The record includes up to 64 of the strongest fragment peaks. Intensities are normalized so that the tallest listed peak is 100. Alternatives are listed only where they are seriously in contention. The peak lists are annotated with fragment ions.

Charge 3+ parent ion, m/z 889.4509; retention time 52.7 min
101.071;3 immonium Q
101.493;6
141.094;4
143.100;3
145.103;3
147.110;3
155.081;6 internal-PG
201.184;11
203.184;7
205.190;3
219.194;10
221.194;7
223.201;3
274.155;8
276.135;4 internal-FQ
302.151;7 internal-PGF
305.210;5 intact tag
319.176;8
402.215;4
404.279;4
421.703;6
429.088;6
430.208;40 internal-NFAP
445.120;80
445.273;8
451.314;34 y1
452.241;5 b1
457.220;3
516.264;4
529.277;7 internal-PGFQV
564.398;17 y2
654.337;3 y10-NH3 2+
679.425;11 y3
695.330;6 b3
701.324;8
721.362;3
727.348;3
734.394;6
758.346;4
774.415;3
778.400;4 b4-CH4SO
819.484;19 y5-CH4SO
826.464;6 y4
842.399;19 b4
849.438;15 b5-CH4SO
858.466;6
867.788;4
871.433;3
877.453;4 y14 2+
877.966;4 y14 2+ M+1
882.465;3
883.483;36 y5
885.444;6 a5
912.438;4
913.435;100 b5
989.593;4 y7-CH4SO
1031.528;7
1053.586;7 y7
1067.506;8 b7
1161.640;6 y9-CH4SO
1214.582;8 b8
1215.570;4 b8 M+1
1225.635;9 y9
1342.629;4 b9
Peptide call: [iTRAQ8plex]-M[Oxidation]ENFAPGFQVGDGIGM[Oxidation]DLK[iTRAQ8plex], firm
Formula: C103[13C]14H184N28[15N]2O36S2 | Monoisotopic mass: 2665.3341 Da | Precursor mass error: -1.2 ppm | Matched intensity: 62% | Cleavages seen: 14 of 18 | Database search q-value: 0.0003 | Protein match: Serine/threonine-protein kinase RIO3 (Riok3, D3ZND9) | Precursor neutral mass: 2665.331 Da

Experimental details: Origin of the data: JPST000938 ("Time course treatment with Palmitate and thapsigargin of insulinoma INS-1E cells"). This one is from Rattus rattus. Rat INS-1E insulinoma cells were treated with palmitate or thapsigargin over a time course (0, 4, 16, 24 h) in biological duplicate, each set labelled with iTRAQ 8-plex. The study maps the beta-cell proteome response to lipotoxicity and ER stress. Sample conditions: material: INS-1E insulinoma cells; strain: INS-1E. The enzyme used for digestion was trypsin. Acquisition details: instrument LTQ Orbitrap Velos, fragmentation HCD.